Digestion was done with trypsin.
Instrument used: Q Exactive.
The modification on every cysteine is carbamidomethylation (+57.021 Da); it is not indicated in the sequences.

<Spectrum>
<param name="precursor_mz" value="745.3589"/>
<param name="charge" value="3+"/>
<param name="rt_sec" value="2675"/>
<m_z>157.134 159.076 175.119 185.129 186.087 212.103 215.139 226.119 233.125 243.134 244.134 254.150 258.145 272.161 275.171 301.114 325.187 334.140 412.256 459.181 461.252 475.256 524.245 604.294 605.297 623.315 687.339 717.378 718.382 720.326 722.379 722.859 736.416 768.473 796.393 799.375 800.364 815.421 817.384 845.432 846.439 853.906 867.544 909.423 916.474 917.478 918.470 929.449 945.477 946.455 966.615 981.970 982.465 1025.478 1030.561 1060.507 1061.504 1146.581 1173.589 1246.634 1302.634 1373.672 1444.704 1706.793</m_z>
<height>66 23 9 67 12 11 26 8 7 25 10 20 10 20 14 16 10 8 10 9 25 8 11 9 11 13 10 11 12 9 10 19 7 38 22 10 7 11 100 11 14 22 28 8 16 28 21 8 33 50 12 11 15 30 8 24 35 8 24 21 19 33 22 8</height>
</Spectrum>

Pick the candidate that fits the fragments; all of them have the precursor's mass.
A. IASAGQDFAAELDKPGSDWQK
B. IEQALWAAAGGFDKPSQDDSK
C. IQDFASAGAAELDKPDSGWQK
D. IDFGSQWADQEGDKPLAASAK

The answer is A. Matches (b and y ions) = 21 for A, 1 for B, 14 for C and 0 for D.

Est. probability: 0.99
Identified fragments: a2 (157.134); internal AS (159.076); b2 (185.129); internal GQ (186.087); internal EL-CO (215.139); internal EL (243.134); b3-H2O (254.150); y2-NH3 (258.145); b3 (272.161); y2 (275.171); internal GQD (301.114); b4-H2O (325.187); internal DFA (334.140); y3 (461.252); y12(2+) (687.339); y6 (720.326); y13(2+) (722.859); y14(2+) (796.393); y7-H2O (799.375); y7-NH3 (800.364); y7 (817.384); y15(2+) (853.906); y16-NH3(2+) (909.423); y8 (945.477); y17(2+) (946.455); y18(2+) (981.970); y18(2+) 13C (982.465); y19(2+) (1025.478); y9 (1060.507); b11 (1061.504); y10 (1173.589); y11 (1302.634); y12 (1373.672); y13 (1444.704); y15 (1706.793)